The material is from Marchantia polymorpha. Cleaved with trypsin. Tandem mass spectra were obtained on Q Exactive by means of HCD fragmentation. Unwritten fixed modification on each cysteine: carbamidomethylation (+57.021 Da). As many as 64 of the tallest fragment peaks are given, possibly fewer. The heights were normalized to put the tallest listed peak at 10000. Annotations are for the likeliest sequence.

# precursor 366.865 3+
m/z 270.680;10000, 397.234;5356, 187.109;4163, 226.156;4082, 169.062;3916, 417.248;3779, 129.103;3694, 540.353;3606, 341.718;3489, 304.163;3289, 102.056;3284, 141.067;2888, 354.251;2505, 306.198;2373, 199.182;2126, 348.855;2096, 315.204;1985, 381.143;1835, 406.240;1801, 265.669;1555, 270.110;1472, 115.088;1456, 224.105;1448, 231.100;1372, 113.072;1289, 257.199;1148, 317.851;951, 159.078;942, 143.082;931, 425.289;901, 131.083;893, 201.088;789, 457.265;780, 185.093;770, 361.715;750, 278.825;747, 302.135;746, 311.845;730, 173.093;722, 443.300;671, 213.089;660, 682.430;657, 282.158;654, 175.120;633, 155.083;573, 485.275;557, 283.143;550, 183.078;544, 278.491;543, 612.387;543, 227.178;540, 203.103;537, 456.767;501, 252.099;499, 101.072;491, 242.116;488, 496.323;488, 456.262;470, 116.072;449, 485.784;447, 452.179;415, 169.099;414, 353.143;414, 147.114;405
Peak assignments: 102.056: a1, 115.088: int(AA-CO), 143.082: int(AA), 159.078: a2, 169.062: b2-H2O, 169.099: y2-H2O, 173.093: int(EA-CO), 183.078: int(EA-H2O), 187.109: y2, 201.088: int(EA), 203.103: int(TE-CO), 213.089: int(TE-H2O), 226.156: int(PK), 231.100: int(TE), 257.199: int(KK), 270.110: b3-H2O, 270.680: y5^2+, 302.135: int(TEA), 306.198: y6^2+, 315.204: y3, 341.718: y7^2+, 354.251: int(PKK), 397.234: y8-H2O^2+, 406.240: y8^2+, 425.289: y4-H2O, 443.300: y4, 456.767: y9^2+, 485.275: y10^2+, 540.353: y5, 682.430: y7
Rank 1: EGTEAAPKKPA
Assignment confidence: confident, 99%
Other possibilities: -
Modified residues: none; Formula: C47H79N13O17; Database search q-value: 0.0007; Termini: one end was not made by the enzyme; Order not shown by the fragments: P10-A11